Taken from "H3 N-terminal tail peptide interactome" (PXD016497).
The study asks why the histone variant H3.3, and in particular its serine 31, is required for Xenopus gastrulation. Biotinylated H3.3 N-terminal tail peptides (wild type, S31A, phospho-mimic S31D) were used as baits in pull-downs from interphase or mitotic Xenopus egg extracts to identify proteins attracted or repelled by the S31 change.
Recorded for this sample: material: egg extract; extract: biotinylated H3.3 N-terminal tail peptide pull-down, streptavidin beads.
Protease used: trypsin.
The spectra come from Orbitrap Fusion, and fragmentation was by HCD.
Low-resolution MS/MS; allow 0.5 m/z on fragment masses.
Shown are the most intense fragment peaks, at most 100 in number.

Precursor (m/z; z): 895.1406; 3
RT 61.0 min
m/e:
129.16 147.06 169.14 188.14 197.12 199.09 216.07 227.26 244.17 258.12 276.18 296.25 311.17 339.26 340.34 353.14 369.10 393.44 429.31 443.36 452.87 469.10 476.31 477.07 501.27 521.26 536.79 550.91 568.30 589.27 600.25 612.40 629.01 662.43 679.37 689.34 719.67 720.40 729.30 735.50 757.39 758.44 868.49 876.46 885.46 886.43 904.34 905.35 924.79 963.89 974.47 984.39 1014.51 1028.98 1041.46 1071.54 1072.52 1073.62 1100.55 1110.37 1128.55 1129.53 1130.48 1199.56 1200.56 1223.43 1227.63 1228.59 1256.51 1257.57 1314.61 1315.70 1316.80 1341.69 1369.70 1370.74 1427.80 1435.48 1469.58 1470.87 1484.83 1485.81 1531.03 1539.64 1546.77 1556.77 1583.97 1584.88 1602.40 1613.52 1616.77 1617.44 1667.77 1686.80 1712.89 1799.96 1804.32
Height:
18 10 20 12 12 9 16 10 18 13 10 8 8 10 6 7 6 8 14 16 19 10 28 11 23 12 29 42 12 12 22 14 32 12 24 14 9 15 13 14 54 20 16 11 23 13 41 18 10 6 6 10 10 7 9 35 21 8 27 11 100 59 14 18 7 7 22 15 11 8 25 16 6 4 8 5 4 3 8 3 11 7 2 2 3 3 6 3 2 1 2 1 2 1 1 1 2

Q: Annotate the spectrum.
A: y11 = 1128.55, y11 M+1 = 1129.53, y7 = 757.39, b11++ = 550.91, b9 = 904.34, y10 = 1071.54, b13++ = 629.01, y4 = 476.31, b11 = 1100.55, y13 = 1314.61, b7 = 679.37, y8 = 885.46, b10++ = 501.27, y12 = 1227.63, b12++ = 600.25, y10 M+1 = 1072.52, y7 M+1 = 758.44, b9++ = 452.87, b9 M+1 = 905.35, b12 = 1199.56, y1-H2O = 129.16, b2 = 216.07, y13 M+1 = 1315.70, y8-NH3 = 868.49, y8++ = 443.36, y12 M+1 = 1228.59, b15++ = 729.30, y2-H2O = 258.12, a2 = 188.14, y5 = 589.27, y15 = 1484.83, b13 = 1256.51, b10-NH3 = 984.39, y2 = 276.18, y9 = 1014.51, y1 = 147.06, b2-NH3 = 199.09, b14 = 1369.70, b13 M+1 = 1257.57, y15 M+1 = 1485.81, b12 M+1 = 1200.56, b20++ = 963.89, y16 = 1583.97, b14 M+1 = 1370.74, y14 = 1427.80, y16 M+1 = 1584.88

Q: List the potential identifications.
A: NTPSAHAPQPVVGLSVGGEQPALSLEK
Posterior probability: 99%
Alternatives: none found